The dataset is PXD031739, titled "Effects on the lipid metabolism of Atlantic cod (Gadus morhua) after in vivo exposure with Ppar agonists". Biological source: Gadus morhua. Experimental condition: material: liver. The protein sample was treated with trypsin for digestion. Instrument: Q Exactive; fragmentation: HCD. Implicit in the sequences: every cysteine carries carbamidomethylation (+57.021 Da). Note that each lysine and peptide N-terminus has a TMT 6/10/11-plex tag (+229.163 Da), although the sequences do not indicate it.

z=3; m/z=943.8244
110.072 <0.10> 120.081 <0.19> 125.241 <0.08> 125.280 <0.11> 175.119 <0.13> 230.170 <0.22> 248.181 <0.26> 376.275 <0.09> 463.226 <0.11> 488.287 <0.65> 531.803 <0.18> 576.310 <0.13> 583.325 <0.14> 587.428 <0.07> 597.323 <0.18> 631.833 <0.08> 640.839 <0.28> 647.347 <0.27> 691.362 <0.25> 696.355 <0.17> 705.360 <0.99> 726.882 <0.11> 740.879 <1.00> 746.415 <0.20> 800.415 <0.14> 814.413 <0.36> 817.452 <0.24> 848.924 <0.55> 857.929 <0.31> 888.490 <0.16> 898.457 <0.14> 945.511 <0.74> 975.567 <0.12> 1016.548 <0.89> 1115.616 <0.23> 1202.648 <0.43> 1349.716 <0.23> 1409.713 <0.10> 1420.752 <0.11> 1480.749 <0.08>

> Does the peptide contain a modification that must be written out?
No, none to report.

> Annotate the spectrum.
175.119: y1 +R, 463.226: y4 +SSN, 576.310: y5 +L, 647.347: y6 +A, 746.415: y7 +V, 817.452: y8 +A, 888.490: y9 +A, 945.511: y10 +G, 1016.548: y11 +A, 1115.616: y12 +V, 1202.648: y13 +S, 1349.716: y14 +F, 1420.752: y15 +A, 587.428: b1 +K, 975.567: b4 +SWD, 488.287: b4²⁺, 531.803: b5²⁺ +S, 597.323: b6²⁺ +M, 640.839: b7²⁺ +S, 1409.713: b8 +E, 705.360: b8²⁺, 1480.749: b9 +A, 740.879: b9²⁺, 814.413: b10²⁺ +F, 857.929: b11²⁺ +S, 631.833: b7-H2O²⁺, 696.355: b8-H2O²⁺, 848.924: b11-H2O²⁺, 898.457: b12-H2O²⁺, 120.081: imm F, 230.170: tag ion

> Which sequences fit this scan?
KSWDSMSEAFSVAGAAVALSSNR
How sure: 99%

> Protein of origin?
Dolichyl-diphosphooligosaccharide--protein glycosyltransferase subunit 2 (rpn2, A0A8C5AM27), residues 277 to 299.